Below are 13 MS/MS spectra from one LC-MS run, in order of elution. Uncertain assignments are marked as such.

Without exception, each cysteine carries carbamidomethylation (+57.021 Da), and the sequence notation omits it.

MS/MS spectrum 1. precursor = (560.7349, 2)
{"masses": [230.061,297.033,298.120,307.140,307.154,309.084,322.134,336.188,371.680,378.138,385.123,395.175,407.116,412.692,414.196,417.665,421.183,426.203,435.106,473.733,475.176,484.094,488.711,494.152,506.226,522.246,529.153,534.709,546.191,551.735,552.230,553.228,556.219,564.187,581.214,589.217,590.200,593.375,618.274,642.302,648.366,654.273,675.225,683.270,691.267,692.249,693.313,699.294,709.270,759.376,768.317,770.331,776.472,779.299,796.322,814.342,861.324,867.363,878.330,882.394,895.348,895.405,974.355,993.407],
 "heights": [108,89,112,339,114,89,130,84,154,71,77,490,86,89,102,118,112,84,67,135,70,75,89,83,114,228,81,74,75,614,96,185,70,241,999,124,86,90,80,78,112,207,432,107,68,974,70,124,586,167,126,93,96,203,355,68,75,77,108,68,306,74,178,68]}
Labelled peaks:
- 307.140: y2+
- 421.183: y3+
- 435.106: CNC internal
- 475.176: WQC internal
- 522.246: b4-H2O+
- 564.187: y4-NH3+
- 581.214: y4+
- 589.217: WQCN internal
- 692.249: y5-NH3+
- 709.270: y5+
- 796.322: b6-H2O+
- 878.330: y6-NH3+
- 895.348: y6+
- 974.355: b7+
Shortlist:
* QPWQCNCK: near certain, 99%
Precursor error: -3.3 ppm
Bond coverage: 6 of 7
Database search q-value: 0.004

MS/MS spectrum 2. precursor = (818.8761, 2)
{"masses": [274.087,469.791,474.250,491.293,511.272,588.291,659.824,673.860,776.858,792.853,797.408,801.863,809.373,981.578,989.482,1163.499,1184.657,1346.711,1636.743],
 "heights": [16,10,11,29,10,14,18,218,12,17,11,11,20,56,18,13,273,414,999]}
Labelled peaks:
- 474.250: y4+
- 659.824: y11++
- 989.482: y8+
- 1163.499: b10+
- 1636.743: parent+
Shortlist:
* GCTLSETEREPETK: toss-up, 60%
* something unlisted: toss-up, 40%

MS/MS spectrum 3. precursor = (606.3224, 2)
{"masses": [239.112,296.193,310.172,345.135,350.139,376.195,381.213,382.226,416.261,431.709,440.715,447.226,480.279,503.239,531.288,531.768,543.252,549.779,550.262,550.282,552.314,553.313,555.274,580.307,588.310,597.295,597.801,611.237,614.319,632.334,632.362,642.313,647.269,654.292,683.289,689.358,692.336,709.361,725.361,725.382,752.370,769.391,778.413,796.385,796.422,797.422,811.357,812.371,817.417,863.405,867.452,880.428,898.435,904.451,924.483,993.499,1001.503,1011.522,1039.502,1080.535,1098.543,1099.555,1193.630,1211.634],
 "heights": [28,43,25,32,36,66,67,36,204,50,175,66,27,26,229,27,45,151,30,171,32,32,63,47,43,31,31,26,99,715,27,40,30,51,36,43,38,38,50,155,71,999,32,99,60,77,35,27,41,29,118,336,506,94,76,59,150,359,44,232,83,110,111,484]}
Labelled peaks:
- 239.112: HT internal
- 296.193: b3-H2O+
- 376.195: y6-H2O++
- 416.261: y3+
- 440.715: y7-H2O++
- 531.288: y4+
- 549.779: y9++
- 550.282: y9++ M+1
- 552.314: a5+
- 580.307: b5+
- 597.801: parent-NH3++
- 614.319: y5-H2O+
- 632.334: y5+
- 752.370: y6-NH3+
- 769.391: y6+
- 796.385: b7+
- 880.428: y7-H2O+
- 898.435: y7+
- 993.499: y8-H2O+
- 1011.522: y8+
- 1080.535: y9-H2O+
- 1098.543: y9+
- 1099.555: y9+ M+1
- 1211.634: parent+
Shortlist:
* ISLEHTDQIR: near certain, 99%
Precursor error: -0.3 ppm
Bond coverage: 7 of 9
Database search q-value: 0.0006

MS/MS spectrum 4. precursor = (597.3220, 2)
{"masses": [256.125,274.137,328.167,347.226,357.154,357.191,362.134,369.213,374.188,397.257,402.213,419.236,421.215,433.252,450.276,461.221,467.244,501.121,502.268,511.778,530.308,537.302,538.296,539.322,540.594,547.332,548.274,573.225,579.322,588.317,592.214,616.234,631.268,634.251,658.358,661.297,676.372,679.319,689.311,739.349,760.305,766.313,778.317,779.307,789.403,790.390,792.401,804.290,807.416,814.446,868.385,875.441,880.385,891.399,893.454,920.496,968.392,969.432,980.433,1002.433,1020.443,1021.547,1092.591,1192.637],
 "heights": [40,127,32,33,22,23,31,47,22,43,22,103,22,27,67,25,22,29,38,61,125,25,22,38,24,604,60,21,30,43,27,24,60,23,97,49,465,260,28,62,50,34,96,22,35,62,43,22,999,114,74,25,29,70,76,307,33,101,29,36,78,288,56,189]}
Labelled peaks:
- 256.125: b3-H2O+
- 274.137: b3+
- 369.213: b4-H2O+
- 433.252: y3-NH3+
- 450.276: y3+
- 502.268: y8-H2O++
- 530.308: y4-NH3+
- 547.332: y4+
- 588.317: parent-H2O++
- 658.358: y5-H2O+
- 676.372: y5+
- 789.403: y6-H2O+
- 790.390: y6-NH3+
- 807.416: y6+
- 920.496: y7+
- 1021.547: y8+
- 1092.591: y9+
Shortlist:
* TATIMEPFRK: near certain, 99%
Precursor error: +1.7 ppm
Bond coverage: 7 of 9
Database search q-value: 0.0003

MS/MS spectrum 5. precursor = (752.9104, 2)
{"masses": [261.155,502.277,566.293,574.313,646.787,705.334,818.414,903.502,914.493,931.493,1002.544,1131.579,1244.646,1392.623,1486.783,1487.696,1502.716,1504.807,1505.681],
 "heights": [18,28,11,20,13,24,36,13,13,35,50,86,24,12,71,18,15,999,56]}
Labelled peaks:
- 261.155: y2+
- 566.293: b10++
- 574.313: y5+
- 705.334: b6+
- 818.414: b7+
- 903.502: a8+
- 931.493: b8+
- 1002.544: b9+
- 1131.579: b10+
- 1244.646: b11+
- 1504.807: parent+
Shortlist:
* FRGENTLLAEINK: near certain, 99%
Precursor error: +1.1 ppm
Bond coverage: 6 of 12
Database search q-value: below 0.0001

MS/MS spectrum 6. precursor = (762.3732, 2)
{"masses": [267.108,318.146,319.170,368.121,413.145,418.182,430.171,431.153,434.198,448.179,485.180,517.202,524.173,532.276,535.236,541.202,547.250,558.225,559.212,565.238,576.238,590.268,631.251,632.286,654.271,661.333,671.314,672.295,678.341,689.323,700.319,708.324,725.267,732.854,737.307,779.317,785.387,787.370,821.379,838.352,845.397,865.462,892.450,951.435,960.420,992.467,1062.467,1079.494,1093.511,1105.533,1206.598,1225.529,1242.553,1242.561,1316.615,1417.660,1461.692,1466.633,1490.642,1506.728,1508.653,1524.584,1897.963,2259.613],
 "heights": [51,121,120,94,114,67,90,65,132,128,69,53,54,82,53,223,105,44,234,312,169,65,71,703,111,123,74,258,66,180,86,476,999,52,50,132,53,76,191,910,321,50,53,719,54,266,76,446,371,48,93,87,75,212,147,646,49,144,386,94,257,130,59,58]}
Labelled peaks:
- 318.146: b3+
- 532.276: b5+
- 535.236: y5+
- 632.286: y6+
- 661.333: b6-H2O+
- 845.397: y9+
- 892.450: b9+
- 992.467: y10+
- 1093.511: y11+
- 1206.598: y12+
Shortlist:
* GM[Oxidation]LLTFGGVPGDSEK: very likely, 90%
Precursor error: -1.2 ppm
Bond coverage: 6 of 14
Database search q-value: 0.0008

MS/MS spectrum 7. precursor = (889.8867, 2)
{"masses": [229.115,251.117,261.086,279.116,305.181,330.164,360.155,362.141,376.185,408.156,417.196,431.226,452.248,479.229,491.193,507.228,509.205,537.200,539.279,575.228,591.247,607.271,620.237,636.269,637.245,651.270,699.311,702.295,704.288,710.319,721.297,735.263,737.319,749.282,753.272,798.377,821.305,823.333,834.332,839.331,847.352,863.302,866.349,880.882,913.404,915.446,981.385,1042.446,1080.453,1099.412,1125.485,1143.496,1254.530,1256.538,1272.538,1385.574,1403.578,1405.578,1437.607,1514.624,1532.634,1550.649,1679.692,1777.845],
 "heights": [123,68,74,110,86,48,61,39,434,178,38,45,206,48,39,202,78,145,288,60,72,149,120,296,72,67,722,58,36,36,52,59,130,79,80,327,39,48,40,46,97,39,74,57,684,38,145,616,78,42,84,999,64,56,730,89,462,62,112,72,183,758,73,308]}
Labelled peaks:
- 229.115: b2+
- 279.116: FM internal
- 305.181: y3+
- 376.185: b3+
- 408.156: EFM internal
- 452.248: y4+
- 479.229: a4+
- 507.228: b4+
- 509.205: FMET internal
- 537.200: EFME internal
- 539.279: y5+
- 636.269: b5+
- 699.311: y6+
- 702.295: y12++
- 737.319: b6+
- 798.377: y7+
- 866.349: b7+
- 880.882: parent-H2O++
- 913.404: y8+
- 981.385: b8+
- 1042.446: y9+
- 1080.453: b9+
- 1125.485: y10-H2O+
- 1143.496: y10+
- 1254.530: y11-H2O+
- 1272.538: y11+
- 1385.574: y12-H2O+
- 1403.578: y12+
- 1532.634: y13-H2O+
- 1550.649: y13+
- 1679.692: y14+
Shortlist:
* VEFMETEDVCSFASK: near certain, 99%
Precursor error: +2.8 ppm
Bond coverage: 12 of 14
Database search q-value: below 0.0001

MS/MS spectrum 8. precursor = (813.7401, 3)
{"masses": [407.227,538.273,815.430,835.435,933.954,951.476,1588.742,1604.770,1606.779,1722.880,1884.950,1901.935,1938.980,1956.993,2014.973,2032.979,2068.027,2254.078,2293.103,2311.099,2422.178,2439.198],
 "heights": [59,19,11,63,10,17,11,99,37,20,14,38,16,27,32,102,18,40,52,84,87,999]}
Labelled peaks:
- 407.227: y3+
- 538.273: y4+
- 835.435: y7+
- 951.476: b17++
- 1604.770: b14+
- 1901.935: b17+
- 1938.980: y16+
- 2014.973: b18-H2O+
- 2032.979: b18+
- 2068.027: y17+
- 2254.078: y19+
- 2293.103: b20+
- 2311.099: y20+
- 2439.198: parent+
Shortlist:
* KGGEESQMYLIRPDPLSMPYK: very likely, 90%
Precursor error: +0.4 ppm
Bond coverage: 8 of 20
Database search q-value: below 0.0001

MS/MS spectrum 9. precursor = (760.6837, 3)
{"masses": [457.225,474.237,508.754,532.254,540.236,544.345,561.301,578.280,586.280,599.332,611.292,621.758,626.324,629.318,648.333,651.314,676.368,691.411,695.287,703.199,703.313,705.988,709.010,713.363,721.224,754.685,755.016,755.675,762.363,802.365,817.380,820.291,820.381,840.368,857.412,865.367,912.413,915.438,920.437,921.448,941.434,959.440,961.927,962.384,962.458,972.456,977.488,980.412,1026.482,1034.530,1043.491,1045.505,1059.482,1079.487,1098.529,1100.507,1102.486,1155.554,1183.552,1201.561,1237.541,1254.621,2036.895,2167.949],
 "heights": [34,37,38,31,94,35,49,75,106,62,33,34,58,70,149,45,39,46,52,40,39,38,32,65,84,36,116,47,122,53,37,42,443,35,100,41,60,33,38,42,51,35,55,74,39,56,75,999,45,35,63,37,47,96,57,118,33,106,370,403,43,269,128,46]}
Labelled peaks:
- 540.236: y9++
- 626.324: b5+
- 703.313: y12-H2O++
- 713.363: b6+
- 754.685: parent-H2O+++
- 755.016: parent-NH3+++
- 802.365: y7-H2O+
- 820.381: y7+
- 857.412: b8+
- 980.412: y8+
- 1043.491: b9+
- 1079.487: y9+
- 1100.507: b10+
- 1183.552: b11-H2O+
- 1201.561: b11+
- 1237.541: y11+
Shortlist:
* LEVFHSGSWGTVCDDSWGIK: very likely, 90%
Precursor error: -1.1 ppm
Bond coverage: 8 of 19
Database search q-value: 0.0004

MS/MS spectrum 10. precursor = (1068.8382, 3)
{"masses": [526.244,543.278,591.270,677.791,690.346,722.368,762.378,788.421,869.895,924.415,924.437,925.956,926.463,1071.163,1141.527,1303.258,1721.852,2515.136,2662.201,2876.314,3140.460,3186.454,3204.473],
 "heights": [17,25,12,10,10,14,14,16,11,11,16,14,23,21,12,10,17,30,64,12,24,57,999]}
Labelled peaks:
- 526.244: b5-NH3+
- 543.278: b5+
- 677.791: y12++
- 690.346: b6+
- 722.368: b13-H2O++
- 924.415: y8+
- 925.956: b16++
- 926.463: b16++ M+1
- 1721.852: b15+
- 2515.136: y22+
- 2662.201: y23+
- 3204.473: parent+
Shortlist:
* DTINVFPHISHTVIM[Oxidation]EPDSMGQFEVGCK: long shot, 30%
* DTINVFPHISHTVLM[Oxidation]EPDSMGQFEVGCK: long shot, 30%
* something unlisted: toss-up, 40%

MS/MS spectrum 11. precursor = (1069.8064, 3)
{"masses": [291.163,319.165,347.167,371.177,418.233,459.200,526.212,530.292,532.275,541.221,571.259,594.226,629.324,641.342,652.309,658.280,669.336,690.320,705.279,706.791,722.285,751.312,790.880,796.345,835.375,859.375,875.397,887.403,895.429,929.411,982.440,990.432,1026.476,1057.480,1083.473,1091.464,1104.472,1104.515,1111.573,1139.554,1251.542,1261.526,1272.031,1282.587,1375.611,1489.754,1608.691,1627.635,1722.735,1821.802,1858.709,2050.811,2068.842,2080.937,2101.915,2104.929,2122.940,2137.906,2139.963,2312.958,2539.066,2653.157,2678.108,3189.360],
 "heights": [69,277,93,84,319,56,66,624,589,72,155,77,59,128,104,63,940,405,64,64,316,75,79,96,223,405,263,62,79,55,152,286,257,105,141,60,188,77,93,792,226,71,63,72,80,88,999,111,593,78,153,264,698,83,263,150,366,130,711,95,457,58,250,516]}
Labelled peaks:
- 459.200: b4+
- 530.292: y5+
- 641.342: a6+
- 652.309: b6-NH3+
- 658.280: PLCAES internal
- 669.336: b6+
- 690.320: y6+
- 875.397: y8+
- 895.429: b8+
- 990.432: y9+
- 1026.476: b9+
- 1091.464: y19++
- 1104.472: y10+
- 1139.554: b10+
- 1251.542: y11+
- 1261.526: y22-NH3++
- 1627.635: y14+
- 1858.709: y16+
- 2050.811: y18-H2O+
- 2068.842: y18+
- 2312.958: y20+
- 2539.066: y22+
- 2678.108: b23+
Shortlist:
* LGQCPIPEMIPLCAESCFNDGQCPGTQK: very likely, 90%
Precursor error: +0.3 ppm
Bond coverage: 13 of 27
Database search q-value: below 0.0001

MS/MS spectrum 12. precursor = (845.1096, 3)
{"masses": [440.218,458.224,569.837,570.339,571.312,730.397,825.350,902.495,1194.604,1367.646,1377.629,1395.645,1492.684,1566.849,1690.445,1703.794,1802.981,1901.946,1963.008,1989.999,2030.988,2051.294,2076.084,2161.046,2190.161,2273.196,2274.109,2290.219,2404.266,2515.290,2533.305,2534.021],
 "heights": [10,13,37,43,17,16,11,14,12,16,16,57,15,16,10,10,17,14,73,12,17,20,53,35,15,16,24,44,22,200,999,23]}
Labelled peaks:
- 440.218: b4-H2O+
- 458.224: b4+
- 569.837: y10++
- 570.339: y10++ M+1
- 571.312: b5+
- 730.397: y19+++
- 1367.646: a12+
- 1377.629: b12-H2O+
- 1395.645: b12+
- 1492.684: b13+
- 1566.849: y14+
- 1802.981: y16+
- 1963.008: y17+
- 2076.084: y18+
- 2161.046: b19+
- 2273.196: y20-NH3+
- 2274.109: b20+
- 2290.219: y20+
- 2404.266: y21+
- 2533.305: parent+
Shortlist:
* ENTLICHVSGFHPPDITIELLK: very likely, 90%
Precursor error: +0.9 ppm
Bond coverage: 11 of 21
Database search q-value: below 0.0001

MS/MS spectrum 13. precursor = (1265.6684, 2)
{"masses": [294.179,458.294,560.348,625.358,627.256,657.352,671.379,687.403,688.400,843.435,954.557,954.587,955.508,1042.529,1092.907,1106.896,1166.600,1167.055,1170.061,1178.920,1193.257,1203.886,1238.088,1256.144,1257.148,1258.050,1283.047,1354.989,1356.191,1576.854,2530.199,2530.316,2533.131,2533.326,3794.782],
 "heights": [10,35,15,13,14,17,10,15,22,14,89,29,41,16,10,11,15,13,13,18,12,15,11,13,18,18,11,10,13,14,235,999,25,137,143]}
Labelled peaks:
- 458.294: y4+
- 687.403: y6+
- 954.557: y9+
- 955.508: b10+
- 1042.529: b11+
- 1257.148: parent-NH3++
- 2530.316: parent+
Shortlist:
* LSGILGDADISYEEIPGLQTPTLK: toss-up, 60%
* something unlisted: toss-up, 40%

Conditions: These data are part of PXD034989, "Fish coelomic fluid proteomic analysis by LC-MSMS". The protease used was trypsin. The instrument in this experiment was timsTOF Pro.